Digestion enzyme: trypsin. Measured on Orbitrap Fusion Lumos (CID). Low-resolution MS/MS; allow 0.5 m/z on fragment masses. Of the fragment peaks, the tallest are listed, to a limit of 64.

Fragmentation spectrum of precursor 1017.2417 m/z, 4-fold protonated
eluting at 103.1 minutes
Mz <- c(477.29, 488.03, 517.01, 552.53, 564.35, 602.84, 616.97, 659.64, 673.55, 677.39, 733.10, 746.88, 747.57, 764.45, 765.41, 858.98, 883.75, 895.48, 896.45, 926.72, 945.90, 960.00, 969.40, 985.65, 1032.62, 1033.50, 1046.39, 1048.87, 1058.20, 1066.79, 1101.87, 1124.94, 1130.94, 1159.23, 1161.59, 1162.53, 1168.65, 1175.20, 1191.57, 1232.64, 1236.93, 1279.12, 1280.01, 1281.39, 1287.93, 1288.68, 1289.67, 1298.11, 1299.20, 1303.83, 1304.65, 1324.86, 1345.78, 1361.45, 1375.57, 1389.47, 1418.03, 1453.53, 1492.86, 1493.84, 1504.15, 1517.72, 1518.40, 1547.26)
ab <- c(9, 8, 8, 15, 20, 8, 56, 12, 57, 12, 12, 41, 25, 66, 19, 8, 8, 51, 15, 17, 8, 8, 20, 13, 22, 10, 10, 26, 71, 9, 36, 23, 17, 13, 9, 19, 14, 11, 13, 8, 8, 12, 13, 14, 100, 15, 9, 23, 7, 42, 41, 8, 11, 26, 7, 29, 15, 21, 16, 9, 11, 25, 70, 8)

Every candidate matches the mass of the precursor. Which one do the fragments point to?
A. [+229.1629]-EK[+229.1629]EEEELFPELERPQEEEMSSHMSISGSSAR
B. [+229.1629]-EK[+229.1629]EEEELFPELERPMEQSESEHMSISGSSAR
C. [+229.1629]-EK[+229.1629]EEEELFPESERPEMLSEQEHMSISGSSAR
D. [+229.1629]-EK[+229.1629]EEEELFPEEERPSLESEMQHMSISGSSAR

Chosen: C ([+229.1629]-EK[+229.1629]EEEELFPESERPEMLSEQEHMSISGSSAR). b and y ions matched in the spectrum: 28 for A, 32 for B, 40 for C and 32 for D.

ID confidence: 99%
Peak annotations:
477.29  y5
564.35  y6
677.39  y7
764.45  y8
895.48  y9
1032.62  y10
517.01  y10^2+
1161.59  y11
1066.79  y19^2+
1287.93  y23^2+
858.98  y23^3+
1361.45  y24^2+
1418.03  y25^2+
945.90  y25^3+
1236.93  y30^3+
488.03  b4^2+
552.53  b5^2+
1232.64  b6
616.97  b6^2+
1345.78  b7
673.55  b7^2+
1492.86  b8
746.88  b8^2+
1046.39  b13^2+
1159.23  b15^2+
1281.39  b17^2+
1324.86  b18^2+
883.75  b18^3+
1389.47  b19^2+
926.72  b19^3+
1453.53  b20^2+
969.40  b20^3+
1517.72  b21^2+
1058.20  b22^3+
1101.87  b23^3+
1298.11  b30^3+
1130.94  y20^2+ or b24^3+
765.41  y8 M+1
896.45  y9 M+1
1033.50  y10 M+1
1493.84  b8 M+1